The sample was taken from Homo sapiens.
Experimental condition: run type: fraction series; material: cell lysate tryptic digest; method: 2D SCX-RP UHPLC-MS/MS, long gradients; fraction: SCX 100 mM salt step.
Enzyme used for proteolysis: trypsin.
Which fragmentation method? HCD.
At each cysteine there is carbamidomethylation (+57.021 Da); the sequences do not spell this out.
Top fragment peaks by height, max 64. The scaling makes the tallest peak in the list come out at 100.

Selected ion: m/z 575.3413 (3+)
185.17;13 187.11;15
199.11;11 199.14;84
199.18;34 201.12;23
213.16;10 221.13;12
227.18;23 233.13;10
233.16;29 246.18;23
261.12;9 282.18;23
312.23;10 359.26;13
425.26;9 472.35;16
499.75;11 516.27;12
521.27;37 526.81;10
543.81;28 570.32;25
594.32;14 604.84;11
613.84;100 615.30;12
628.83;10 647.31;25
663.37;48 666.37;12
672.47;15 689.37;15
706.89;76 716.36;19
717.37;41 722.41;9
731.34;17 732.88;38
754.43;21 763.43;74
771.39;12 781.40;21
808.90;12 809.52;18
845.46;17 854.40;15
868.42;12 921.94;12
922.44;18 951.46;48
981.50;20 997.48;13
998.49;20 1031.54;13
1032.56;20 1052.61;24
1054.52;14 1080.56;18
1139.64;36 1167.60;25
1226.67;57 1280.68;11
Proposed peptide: VVLSVSSGGQ[Deamidated]HTVLLVK
Match probability: 99%
Molecular formula: C77H134N20O24; Calculated monoisotopic mass: 1722.9880 Da; Precursor error: +8.2 ppm; Intensity explained: 52%; Cleavages seen: 11 of 16; Protein's organism: Homo sapiens; Neutral mass: 1723.002 Da; Stretches of unproven order: G8-Q10, T12-V13, V16-K17
Peak annotations:
ion	m/z
y12(2+)	613.84
b2	199.14
y14(2+)	706.89
y15(2+)	763.43
y12	1226.67
y13(2+)	663.37
y11	1139.64
internal LL-28	199.18
y11(2+)	570.32
y10	1052.61
internal LL	227.18
internal LS	201.12
y2	246.18
y15-18(2+)	754.43
y7	809.52
y4	472.35
internal SV	187.11
y6	672.47
y3	359.26
internal VL-28	185.17
y12-18(2+)	604.84
y10(2+)	526.81
internal VL	213.16
b3	312.23